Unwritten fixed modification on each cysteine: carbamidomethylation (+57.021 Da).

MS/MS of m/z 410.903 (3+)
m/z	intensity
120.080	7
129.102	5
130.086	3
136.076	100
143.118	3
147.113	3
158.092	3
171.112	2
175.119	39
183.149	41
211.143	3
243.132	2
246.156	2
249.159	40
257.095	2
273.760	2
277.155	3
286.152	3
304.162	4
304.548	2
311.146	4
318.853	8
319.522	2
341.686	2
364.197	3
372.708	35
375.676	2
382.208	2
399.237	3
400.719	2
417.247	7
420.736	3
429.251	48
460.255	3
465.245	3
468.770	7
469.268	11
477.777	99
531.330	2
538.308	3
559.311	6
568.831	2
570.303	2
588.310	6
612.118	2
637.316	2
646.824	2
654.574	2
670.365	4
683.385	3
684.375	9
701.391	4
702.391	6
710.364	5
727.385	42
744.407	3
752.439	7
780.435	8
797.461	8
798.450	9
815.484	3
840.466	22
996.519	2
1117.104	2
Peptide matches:
1. LYPIGNRLER	99%
Calculated monoisotopic mass: 1229.6881 Da
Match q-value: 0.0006
Taxon: Mus musculus
Observed mass: 1229.687 Da
Order taken from the database: G5-R7
Ions assigned:
| m/z | ion |
|---|---|
| 136.076 | immonium Y |
| 143.118 | internal-IG-CO |
| 158.092 | y1-NH3 |
| 171.112 | internal-IG |
| 175.119 | y1 |
| 183.149 | internal-PI-CO |
| 211.143 | internal-PI |
| 243.132 | internal-LE |
| 249.159 | a2 |
| 277.155 | b2 |
| 286.152 | y2-H2O |
| 304.162 | y2 |
| 318.853 | y8+++ |
| 364.197 | y6-NH3++ |
| 372.708 | y6++ |
| 382.208 | internal-PIGN |
| 399.237 | y3-H2O |
| 417.247 | y3 |
| 420.736 | y7-NH3++ |
| 429.251 | y7++ |
| 468.770 | y8-H2O++ |
| 469.268 | y8-NH3++ |
| 477.777 | y8++ |
| 538.308 | internal-PIGNR |
| 559.311 | y9++ |
| 670.365 | y5-NH3 |
| 727.385 | y6-NH3 |
| 744.407 | y6 |
| 840.466 | y7-NH3 |

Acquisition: Taxon: Mus musculus. The sample: strain: CD-1 IGS. The digesting enzyme was trypsin. Instrument of acquisition: Orbitrap Fusion.